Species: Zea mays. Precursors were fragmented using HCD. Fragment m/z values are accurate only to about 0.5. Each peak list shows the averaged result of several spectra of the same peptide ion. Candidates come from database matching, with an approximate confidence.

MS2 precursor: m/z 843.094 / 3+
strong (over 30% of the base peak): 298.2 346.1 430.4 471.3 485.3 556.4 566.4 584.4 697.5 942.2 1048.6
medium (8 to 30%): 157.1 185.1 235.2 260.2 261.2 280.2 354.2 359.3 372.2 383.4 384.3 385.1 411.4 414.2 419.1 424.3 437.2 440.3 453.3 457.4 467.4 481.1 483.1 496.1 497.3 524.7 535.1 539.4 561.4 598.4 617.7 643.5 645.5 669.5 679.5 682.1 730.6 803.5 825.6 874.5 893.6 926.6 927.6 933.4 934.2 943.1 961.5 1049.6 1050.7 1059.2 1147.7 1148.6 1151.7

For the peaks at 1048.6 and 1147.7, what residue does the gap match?
Observed 99.1, residue mass 99.1, matched to valine (V).

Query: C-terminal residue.
Lysine, i.e. K.

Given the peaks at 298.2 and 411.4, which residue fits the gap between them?
The spacing comes out at 113.2. That corresponds to leucine or isoleucine (L/I), residue mass 113.1.

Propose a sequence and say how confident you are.
SPLLPHPPPSQTQVSSANQHYNK, 99%

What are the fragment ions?
y17^2 at 942.2, y9 at 1048.6, b3 at 298.2, y10 at 1147.7, y9+i at 1049.6, b4 at 411.4, y19^2 at 1059.2, b3-H2O at 280.2, b13-H2O^2 at 682.1, b2 at 185.1, y4 at 561.4, y8 at 961.5, y7 at 874.5, y6 at 803.5, y16^2 at 893.6, b6 at 645.5, y10+i at 1148.6, y3 at 424.3, b11 at 1151.7

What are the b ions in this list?
b2, b3, b4, b6 and b11.

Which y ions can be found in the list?
y3, y4, y6, y7, y8, y9, y10, y16, y17 and y19.